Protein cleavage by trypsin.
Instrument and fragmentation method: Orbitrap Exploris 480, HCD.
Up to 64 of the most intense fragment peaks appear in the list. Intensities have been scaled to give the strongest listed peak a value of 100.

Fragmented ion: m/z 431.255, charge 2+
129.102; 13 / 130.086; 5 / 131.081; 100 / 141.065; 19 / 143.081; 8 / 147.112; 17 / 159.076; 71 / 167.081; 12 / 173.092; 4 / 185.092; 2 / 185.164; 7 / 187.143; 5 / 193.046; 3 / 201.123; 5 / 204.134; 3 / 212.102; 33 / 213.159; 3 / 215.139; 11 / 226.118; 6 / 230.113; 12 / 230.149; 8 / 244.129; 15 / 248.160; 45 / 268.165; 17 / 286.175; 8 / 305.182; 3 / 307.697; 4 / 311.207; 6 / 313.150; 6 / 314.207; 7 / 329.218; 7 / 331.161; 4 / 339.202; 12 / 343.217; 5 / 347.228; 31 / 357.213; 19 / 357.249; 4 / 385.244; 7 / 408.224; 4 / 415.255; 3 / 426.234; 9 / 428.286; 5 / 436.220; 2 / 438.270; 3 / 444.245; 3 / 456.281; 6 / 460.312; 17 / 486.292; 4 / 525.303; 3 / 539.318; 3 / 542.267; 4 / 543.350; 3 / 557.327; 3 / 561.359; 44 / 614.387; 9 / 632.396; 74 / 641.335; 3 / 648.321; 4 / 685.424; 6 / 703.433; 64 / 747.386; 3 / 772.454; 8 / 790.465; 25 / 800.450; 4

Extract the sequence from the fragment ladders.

The precursor ion (m/z 431.255, charge 2+) has a neutral mass of 860.495 Da.

y ladder as read from the C-terminus, with water plus a proton (19.018) as the base:
y1 147.112: +128.094 = K
y2 248.160: +101.048 = T
y3 347.228: +99.068 = V
y4 460.312: +113.084 = L/I
y5 561.359: +101.047 = T
y6 632.396: +71.037 = A
y7 703.433: +71.037 = A
y8 790.465: +87.032 = S
The whole peptide (MH+) lies 71.04 above the last y ion, matching A

Reading from the N-terminal end, the b series starts at a proton (1.007):
b2 159.076: +158.069 = a gap that fits A + S, or G + T (order open)
b3 230.113: +71.037 = A

The peptide comes out as ASAATLVTK, calculated mass 860.497 Da. The ladders do not distinguish L from I.

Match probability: 99%
Marked peaks:
mz,ion
131.081,a(2)
632.396,y(6)
159.076,b(2)
703.433,y(7)
248.160,y(2)
561.359,y(5)
212.102,b(3)-H2O
347.228,y(3)
790.465,y(8)
141.065,b(2)-H2O
357.213,internal-AATL
268.165,internal-ATL-H2O
460.312,y(4)
147.112,y(1)
244.129,internal-AAT
129.102,y(1)-H2O
230.113,b(3)
215.139,internal-TL
614.387,y(6)-H2O
230.149,y(2)-H2O
143.081,internal-AA
286.175,internal-ATL
772.454,y(8)-H2O
329.218,y(3)-H2O
314.207,internal-TLV
185.164,internal-LV-CO
385.244,internal-ATLV
226.118,internal-AAT-H2O
685.424,y(7)-H2O
130.086,y(1)-NH3
343.217,y(7)-H2O(2+)
187.143,internal-TL-CO
201.123,internal-VT
173.092,internal-AT
331.161,internal-SAAT
307.697,y(6)-H2O(2+)
213.159,internal-LV
415.255,internal-TLVT
543.350,y(5)-H2O